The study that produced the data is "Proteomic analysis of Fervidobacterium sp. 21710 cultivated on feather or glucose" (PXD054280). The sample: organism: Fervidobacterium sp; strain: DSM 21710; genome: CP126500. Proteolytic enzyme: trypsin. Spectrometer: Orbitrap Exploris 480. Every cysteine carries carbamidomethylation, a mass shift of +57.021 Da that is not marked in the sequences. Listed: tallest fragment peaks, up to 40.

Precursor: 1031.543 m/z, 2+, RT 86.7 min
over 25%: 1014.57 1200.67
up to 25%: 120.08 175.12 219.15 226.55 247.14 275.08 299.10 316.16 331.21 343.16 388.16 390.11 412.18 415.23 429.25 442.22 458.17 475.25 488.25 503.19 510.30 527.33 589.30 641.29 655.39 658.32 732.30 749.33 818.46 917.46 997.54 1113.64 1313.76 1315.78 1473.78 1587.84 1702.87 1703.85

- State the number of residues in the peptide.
  Residues: 18.

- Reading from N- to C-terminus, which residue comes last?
  Residue: arginine (R).

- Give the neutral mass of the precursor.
  The calculation (m/z − 1.00728) × 2 returns 2061.071 Da.

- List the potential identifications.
  FVIDNCISVPVYQPVGVR
Assignment confidence: high, 99%

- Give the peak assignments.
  {"y9": 1014.57, "y11": 1200.67, "y5": 527.33, "b2": 247.14, "y12": 1313.76, "a2": 219.15, "y10": 1113.64, "y13": 1473.78, "y15": 1702.87, "imm F": 120.08, "b6": 749.33, "y6": 655.39, "y7": 818.46, "y1": 175.12, "internal DNC": 390.11, "b5": 589.30, "y14": 1587.84, "internal IDNC": 503.19, "b6-NH3": 732.30, "y3": 331.21, "internal IDN": 343.16, "y5-NH3": 510.30, "y9-NH3": 997.54, "internal NC": 275.08, "internal NCI": 388.16, "b4": 475.25, "internal PVYQ": 488.25}

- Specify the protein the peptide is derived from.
  Peptide ABC transporter substrate-binding protein (JM64_03080, A0A172T294, Fervidobacterium pennivorans), residues 571 to 588.